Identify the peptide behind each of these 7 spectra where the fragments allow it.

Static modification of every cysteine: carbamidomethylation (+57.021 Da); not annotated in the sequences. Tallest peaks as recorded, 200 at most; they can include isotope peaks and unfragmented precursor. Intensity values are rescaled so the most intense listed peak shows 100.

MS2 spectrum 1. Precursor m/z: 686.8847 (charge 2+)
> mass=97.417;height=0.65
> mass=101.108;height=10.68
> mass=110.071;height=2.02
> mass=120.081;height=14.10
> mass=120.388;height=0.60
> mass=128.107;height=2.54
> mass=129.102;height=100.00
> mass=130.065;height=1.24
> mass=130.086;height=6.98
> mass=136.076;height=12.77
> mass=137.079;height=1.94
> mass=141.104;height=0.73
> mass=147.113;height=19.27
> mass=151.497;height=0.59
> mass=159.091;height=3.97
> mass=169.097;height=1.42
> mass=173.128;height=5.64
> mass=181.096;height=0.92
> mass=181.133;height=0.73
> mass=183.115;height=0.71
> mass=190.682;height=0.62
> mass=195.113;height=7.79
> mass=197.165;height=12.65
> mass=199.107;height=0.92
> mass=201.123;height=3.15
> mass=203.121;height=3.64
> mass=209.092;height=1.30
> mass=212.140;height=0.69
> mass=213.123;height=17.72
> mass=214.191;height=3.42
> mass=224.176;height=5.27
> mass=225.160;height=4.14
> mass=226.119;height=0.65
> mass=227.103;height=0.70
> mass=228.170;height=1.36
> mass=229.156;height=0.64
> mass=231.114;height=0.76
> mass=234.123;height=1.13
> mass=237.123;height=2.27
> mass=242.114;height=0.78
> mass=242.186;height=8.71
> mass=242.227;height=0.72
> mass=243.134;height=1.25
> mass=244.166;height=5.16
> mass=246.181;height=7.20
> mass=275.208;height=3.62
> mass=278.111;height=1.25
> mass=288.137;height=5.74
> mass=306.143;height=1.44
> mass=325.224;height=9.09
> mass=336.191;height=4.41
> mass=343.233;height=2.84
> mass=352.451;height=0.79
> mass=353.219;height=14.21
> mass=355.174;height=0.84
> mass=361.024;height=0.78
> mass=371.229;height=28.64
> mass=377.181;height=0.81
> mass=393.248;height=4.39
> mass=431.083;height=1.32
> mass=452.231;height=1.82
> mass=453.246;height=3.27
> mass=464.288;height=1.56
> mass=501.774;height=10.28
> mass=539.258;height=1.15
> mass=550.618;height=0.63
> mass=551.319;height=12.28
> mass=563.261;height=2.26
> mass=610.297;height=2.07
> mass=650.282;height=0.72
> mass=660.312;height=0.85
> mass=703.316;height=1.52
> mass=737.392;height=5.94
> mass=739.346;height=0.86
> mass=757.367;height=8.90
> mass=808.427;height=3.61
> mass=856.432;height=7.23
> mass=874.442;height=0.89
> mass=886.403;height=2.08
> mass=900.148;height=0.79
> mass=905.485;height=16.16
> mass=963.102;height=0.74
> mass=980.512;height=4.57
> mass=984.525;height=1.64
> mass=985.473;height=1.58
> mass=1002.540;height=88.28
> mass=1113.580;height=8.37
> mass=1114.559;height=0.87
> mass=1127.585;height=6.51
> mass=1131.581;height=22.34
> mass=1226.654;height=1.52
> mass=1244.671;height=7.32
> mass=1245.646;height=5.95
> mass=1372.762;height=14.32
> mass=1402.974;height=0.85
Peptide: KIEPPAWSAFVK, probability 99%
Molecular formula: C67H101N15O16
Matched intensity: 77%
Source protein: Small ribosomal subunit protein eS19 (rps19e, A0A060HNG4)
Position in protein: 25-36
Annotated peaks: 101.108 (a1) | 120.081 (imm F) | 129.102 (y1-H2O) | 130.086 (y1-NH3) | 141.104 (PA-CO internal) | 147.113 (y1) | 159.091 (imm W) | 169.097 (PA internal) | 195.113 (PP internal) | 199.107 (EP-CO internal) | 209.092 (EP-H2O internal) | 214.191 (a2) | 224.176 (b2-H2O) | 225.160 (b2-NH3) | 227.103 (EP internal) | 228.170 (y2-H2O) | 229.156 (y2-NH3) | 242.186 (b2) | 243.134 (IE internal) | 246.181 (y2) | 306.143 (SAF internal) | 343.233 (a3) | 353.219 (b3-H2O) | 355.174 (PAW internal) | 371.229 (b3) | 393.248 (y3) | 452.231 (PPAW internal) | 453.246 (y8²⁺) | 464.288 (y4) | 501.774 (y9²⁺) | 539.258 (PPAWS internal) | 551.319 (y5) | 610.297 (PPAWSA internal) | 660.312 (PAWSAF internal) | 737.392 (y6) | 808.427 (y7) | 905.485 (y8) | 980.512 (b9) | 984.525 (y9-H2O) | 1002.540 (y9) | 1113.580 (y10-H2O) | 1114.559 (y10-NH3) | 1127.585 (b10) | 1131.581 (y10) | 1226.654 (b11) | 1244.671 (y11) | 1372.762 (parent)

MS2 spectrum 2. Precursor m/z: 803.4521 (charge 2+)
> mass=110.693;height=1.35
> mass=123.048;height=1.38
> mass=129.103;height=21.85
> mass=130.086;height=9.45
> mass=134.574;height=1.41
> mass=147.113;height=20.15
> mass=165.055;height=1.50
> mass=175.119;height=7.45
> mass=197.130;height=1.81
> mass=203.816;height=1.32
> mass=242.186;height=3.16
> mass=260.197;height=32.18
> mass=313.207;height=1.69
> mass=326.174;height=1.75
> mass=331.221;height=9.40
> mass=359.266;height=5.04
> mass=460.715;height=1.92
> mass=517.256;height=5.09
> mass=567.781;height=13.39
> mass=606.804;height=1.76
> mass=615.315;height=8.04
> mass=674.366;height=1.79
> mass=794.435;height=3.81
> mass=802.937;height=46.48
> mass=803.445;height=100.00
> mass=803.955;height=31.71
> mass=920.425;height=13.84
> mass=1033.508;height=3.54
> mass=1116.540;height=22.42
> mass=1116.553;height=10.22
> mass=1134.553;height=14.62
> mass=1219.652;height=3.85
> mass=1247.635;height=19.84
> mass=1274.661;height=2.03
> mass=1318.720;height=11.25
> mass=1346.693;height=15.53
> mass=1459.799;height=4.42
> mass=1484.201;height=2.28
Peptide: RNFSQSAELTLVLK, probability 90%
Molecular formula: C71H120N20O22
Matched intensity: 49%
Source protein: Large ribosomal subunit protein uL1 (rpl1p, A0A060HL59)
Position in protein: 32-45
Annotated peaks: 129.103 (y1-H2O) | 130.086 (y1-NH3) | 147.113 (y1) | 242.186 (y2-H2O) | 260.197 (y2) | 359.266 (y3) | 460.715 (b8²⁺) | 517.256 (b9²⁺) | 567.781 (b10²⁺) | 615.315 (b11-H2O²⁺) | 920.425 (b8) | 1033.508 (b9) | 1116.540 (b10-H2O) | 1134.553 (b10) | 1247.635 (b11) | 1318.720 (y12-NH3) | 1346.693 (b12) | 1459.799 (b13)

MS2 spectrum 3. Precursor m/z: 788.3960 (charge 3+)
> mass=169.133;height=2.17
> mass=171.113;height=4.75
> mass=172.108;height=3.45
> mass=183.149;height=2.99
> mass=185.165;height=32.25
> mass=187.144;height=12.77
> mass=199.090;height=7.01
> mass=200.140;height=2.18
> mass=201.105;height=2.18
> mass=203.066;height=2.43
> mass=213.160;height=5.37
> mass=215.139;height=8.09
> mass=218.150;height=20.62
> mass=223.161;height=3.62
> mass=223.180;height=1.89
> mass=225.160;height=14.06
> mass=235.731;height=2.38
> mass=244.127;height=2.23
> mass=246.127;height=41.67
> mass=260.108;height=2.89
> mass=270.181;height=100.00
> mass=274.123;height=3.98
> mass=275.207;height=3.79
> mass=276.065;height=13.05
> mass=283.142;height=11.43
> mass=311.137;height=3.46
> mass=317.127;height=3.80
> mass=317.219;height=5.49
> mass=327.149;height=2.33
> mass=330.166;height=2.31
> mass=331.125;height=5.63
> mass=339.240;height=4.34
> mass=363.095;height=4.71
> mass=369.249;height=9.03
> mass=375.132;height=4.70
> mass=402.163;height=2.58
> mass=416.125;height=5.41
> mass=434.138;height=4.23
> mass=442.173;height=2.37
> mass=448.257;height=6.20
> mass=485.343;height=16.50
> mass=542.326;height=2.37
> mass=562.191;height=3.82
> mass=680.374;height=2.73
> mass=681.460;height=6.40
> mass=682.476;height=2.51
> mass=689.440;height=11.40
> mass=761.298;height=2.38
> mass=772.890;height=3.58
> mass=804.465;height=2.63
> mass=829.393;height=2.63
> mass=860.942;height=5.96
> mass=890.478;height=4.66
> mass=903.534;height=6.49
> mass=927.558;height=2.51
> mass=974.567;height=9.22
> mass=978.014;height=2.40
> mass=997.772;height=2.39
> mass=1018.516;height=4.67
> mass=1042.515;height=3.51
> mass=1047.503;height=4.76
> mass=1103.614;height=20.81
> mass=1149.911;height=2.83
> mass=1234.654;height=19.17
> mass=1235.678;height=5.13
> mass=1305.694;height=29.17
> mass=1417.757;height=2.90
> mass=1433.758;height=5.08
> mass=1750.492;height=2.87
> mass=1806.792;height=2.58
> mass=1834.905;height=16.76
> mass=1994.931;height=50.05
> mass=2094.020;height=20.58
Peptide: GVIVCDSAQQAMEAVDKIMVAK, probability 98%
Molecular formula: C99H171N27O33S3
Matched intensity: 64%
Source protein: Phosphoribosylamine--glycine ligase (purD, A0A060HHQ0)
Position in protein: 199-220
Annotated peaks: 171.113 (AV internal) | 185.165 (VI-CO internal) | 200.140 (y2-H2O) | 203.066 (DS internal) | 213.160 (VI internal) | 218.150 (y2) | 244.127 (DK internal) | 260.108 (VC internal) | 270.181 (b3) | 276.065 (CD internal) | 317.219 (y3) | 363.095 (CDS internal) | 369.249 (b4) | 375.132 (VCD internal) | 402.163 (DSAQ internal) | 434.138 (CDSA internal) | 448.257 (y4) | 689.440 (y6) | 772.890 (y14-NH3²⁺) | 804.465 (y7) | 903.534 (y8) | 974.567 (y9) | 1047.503 (y19²⁺) | 1103.614 (y10) | 1234.654 (y11) | 1305.694 (y12) | 1433.758 (y13) | 1834.905 (y17) | 1994.931 (y18) | 2094.020 (y19)

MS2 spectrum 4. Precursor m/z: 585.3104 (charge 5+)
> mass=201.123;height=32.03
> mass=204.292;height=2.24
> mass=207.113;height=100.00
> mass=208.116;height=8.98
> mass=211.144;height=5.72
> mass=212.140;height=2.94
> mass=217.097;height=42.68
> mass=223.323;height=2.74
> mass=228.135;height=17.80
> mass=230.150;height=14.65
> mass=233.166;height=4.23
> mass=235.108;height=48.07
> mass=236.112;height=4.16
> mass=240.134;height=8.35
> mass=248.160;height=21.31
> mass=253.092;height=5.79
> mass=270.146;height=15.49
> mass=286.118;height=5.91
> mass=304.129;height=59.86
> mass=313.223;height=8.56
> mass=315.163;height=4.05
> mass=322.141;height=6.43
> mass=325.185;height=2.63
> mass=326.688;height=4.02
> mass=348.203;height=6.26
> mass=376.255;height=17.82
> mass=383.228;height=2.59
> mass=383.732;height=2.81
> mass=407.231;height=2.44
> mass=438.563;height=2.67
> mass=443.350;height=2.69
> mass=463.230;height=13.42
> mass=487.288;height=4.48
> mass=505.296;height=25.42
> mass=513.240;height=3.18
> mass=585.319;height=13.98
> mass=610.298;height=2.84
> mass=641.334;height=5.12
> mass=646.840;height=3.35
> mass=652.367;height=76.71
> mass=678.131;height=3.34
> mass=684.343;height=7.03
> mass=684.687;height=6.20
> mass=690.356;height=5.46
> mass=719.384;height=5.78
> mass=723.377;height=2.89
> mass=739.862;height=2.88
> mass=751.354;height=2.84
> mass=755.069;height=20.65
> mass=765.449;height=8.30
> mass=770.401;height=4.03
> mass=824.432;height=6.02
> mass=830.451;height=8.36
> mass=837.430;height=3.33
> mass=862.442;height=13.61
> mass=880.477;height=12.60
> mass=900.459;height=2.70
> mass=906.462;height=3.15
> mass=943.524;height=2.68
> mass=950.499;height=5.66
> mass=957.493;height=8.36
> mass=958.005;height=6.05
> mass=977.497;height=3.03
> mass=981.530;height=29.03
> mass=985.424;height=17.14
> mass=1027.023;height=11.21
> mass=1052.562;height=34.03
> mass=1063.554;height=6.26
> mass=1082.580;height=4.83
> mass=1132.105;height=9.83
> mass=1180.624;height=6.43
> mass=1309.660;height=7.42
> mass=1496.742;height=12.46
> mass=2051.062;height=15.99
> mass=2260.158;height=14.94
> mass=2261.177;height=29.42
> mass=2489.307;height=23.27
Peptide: FSSLGGIPLHDFITKEQATDIFEKTK, probability 99%
Molecular formula: C134H208N32O41
Matched intensity: 71%
Source protein: Malate dehydrogenase (mdh, A0A060HG74)
Position in protein: 183-208
Annotated peaks: 201.123 (SL internal) | 207.113 (a2) | 208.116 (a2 isotope) | 211.144 (IP internal) | 217.097 (b2-H2O) | 228.135 (LGG internal) | 230.150 (y2-H2O) | 235.108 (b2) | 236.112 (b2 isotope) | 248.160 (y2) | 253.092 (HD internal) | 304.129 (b3-H2O) | 322.141 (b3) | 325.185 (GGIP internal) | 326.688 (y5²⁺) | 348.203 (PLH internal) | 376.255 (y3) | 383.228 (y6²⁺) | 463.230 (PLHD internal) | 487.288 (y4-H2O) | 505.296 (y4) | 610.298 (PLHDF internal) | 652.367 (y5) | 684.343 (y17³⁺) | 719.384 (y12²⁺) | 723.377 (PLHDFI internal) | 765.449 (y6) | 880.477 (y7) | 957.493 (y16²⁺) | 981.530 (y8) | 1052.562 (y9) | 1082.580 (y18²⁺) | 1180.624 (y10) | 1309.660 (y11) | 2051.062 (y17) | 2261.177 (y19)

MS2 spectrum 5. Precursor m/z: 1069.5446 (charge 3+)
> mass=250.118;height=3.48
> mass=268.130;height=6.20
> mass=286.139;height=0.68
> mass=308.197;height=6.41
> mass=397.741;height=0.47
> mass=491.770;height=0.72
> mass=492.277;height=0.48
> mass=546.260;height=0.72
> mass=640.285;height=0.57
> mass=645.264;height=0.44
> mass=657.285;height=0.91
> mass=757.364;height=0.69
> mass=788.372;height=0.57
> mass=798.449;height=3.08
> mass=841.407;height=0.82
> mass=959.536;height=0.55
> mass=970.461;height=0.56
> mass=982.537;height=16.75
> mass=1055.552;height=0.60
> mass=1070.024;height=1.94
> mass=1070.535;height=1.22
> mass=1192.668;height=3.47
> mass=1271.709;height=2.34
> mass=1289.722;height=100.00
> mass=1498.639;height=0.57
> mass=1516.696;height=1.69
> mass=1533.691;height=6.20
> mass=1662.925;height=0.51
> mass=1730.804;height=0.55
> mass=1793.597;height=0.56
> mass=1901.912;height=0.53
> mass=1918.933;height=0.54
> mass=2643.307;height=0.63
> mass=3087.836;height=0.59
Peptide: GLNDTSGTIETGTTNAPSTVPPIPSPLNAANAK, probability 60%
Annotated peaks: 268.130 (b3-NH3) | 286.139 (PST internal) | 308.197 (PPI internal) | 491.770 (y10²⁺) | 798.449 (y8) | 841.407 (b9-H2O) | 970.461 (b10-H2O) | 982.537 (y10) | 1192.668 (y12) | 1271.709 (y13-H2O) | 1289.722 (y13) | 1516.696 (b16-NH3) | 1533.691 (b16)

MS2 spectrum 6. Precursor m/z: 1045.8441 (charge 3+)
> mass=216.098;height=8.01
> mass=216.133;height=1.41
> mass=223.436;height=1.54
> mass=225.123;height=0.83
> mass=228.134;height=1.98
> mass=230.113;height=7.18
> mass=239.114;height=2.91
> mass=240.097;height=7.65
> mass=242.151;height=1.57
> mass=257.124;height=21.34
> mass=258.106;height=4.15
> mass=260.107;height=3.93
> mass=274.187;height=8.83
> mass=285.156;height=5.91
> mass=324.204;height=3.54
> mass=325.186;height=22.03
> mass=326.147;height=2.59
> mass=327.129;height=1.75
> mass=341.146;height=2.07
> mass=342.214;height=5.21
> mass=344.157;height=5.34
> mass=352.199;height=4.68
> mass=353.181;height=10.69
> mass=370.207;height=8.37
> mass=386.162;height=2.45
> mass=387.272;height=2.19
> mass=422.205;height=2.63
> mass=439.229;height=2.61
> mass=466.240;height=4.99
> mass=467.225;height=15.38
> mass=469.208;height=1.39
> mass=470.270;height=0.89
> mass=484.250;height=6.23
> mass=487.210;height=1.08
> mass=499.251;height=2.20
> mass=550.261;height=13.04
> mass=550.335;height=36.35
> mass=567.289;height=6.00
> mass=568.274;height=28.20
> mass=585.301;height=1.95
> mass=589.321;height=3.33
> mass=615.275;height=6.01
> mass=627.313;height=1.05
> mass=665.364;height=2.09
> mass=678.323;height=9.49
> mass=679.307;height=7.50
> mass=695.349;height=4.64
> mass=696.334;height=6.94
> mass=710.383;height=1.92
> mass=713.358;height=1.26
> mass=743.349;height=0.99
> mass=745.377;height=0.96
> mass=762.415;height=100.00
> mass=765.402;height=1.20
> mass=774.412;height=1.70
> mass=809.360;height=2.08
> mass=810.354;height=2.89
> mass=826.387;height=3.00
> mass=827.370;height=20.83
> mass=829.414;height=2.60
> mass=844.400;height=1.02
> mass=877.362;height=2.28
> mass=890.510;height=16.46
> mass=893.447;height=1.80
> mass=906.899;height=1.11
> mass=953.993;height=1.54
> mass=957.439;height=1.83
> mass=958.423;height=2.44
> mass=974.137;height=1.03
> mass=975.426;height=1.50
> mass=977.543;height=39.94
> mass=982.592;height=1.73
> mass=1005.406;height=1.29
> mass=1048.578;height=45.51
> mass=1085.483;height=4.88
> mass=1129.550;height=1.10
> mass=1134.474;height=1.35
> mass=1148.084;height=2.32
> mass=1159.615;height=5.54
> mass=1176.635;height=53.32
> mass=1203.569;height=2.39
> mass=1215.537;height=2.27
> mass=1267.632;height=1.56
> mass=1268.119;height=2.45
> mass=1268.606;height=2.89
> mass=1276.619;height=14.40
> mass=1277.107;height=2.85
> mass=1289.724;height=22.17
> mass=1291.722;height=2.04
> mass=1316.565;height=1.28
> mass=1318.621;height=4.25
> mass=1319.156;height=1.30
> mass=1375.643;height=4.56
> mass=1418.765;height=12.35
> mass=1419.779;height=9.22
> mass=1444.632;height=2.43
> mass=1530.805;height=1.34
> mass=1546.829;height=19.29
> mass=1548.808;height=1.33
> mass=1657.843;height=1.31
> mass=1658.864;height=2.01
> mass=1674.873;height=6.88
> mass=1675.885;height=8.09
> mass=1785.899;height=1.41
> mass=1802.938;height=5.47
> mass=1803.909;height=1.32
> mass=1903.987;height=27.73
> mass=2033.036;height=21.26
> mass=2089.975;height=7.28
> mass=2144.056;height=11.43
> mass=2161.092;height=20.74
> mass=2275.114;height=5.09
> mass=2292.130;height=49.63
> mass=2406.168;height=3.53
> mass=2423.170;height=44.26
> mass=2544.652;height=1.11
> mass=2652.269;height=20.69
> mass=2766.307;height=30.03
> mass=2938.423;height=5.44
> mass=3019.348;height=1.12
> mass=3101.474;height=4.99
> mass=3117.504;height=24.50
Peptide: QAGLNTQMMQETQQQEIQASKPDYIVR, probability 99%
Molecular formula: C131H215N39O46S2
Matched intensity: 81%
Source protein: Putative pre-mRNA processing ribonucleoprotein, snoRNA-binding domain (NVIE_017460, A0A060HHE1)
Position in protein: 78-104
Annotated peaks: 216.098 (NT internal) | 216.133 (SK internal) | 228.134 (LN internal) | 230.113 (TQ internal) | 239.114 (b3-H2O) | 240.097 (b3-NH3) | 242.151 (IQ internal) | 257.124 (b3) | 258.106 (QE internal) | 260.107 (QM internal) | 274.187 (y2) | 285.156 (GLN internal) | 326.147 (NTQ-H2O internal) | 342.214 (a4) | 344.157 (NTQ internal) | 352.199 (b4-H2O) | 353.181 (b4-NH3) | 370.207 (b4) | 387.272 (y3) | 466.240 (b5-H2O) | 467.225 (b5-NH3) | 484.250 (b5) | 499.251 (QQEI internal) | 550.335 (y4) | 567.289 (b6-H2O) | 568.274 (b6-NH3) | 585.301 (b6) | 665.364 (y5) | 695.349 (b7-H2O) | 696.334 (b7-NH3) | 713.358 (b7) | 762.415 (y6) | 765.402 (y13-NH3²⁺) | 826.387 (b8-H2O) | 827.370 (b8-NH3) | 844.400 (b8) | 890.510 (y7) | 957.439 (b9-H2O) | 958.423 (b9-NH3) | 977.543 (y8) | 1048.578 (y9) | 1085.483 (b10-H2O) | 1159.615 (y10-NH3) | 1176.635 (y10) | 1203.569 (y20-NH3²⁺) | 1289.724 (y11) | 1316.565 (b12-NH3) | 1418.765 (y12) | 1419.779 (y12 isotope) | 1444.632 (b13-NH3) | 1546.829 (y13) | 1657.843 (y14-NH3) | 1674.873 (y14) | 1675.885 (y14 isotope) | 1785.899 (y15-NH3) | 1802.938 (y15) | 1903.987 (y16) | 2033.036 (y17) | 2144.056 (y18-NH3) | 2161.092 (y18) | 2275.114 (y19-NH3) | 2292.130 (y19) | 2406.168 (y20-NH3) | 2423.170 (y20) | 2652.269 (y22) | 2766.307 (y23)

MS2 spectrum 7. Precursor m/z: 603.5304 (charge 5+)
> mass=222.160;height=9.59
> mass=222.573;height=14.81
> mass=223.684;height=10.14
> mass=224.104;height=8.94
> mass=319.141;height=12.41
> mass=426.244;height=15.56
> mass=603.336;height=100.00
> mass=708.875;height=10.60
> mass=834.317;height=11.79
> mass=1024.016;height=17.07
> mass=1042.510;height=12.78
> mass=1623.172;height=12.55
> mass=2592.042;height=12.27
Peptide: NVSIGKLPSAPKEYIVVHDDPTRPQPR, probability 60%
Annotated peaks: 426.244 (y7²⁺) | 708.875 (y12²⁺)

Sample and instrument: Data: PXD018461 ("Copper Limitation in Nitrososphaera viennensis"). The sample originates from Nitrososphaera viennensis EN76. The digestion used trypsin. Instrument: Q Exactive Plus. The peak lists were processed by MaxQuant, which moves fragments of known charge to their 1+ m/z.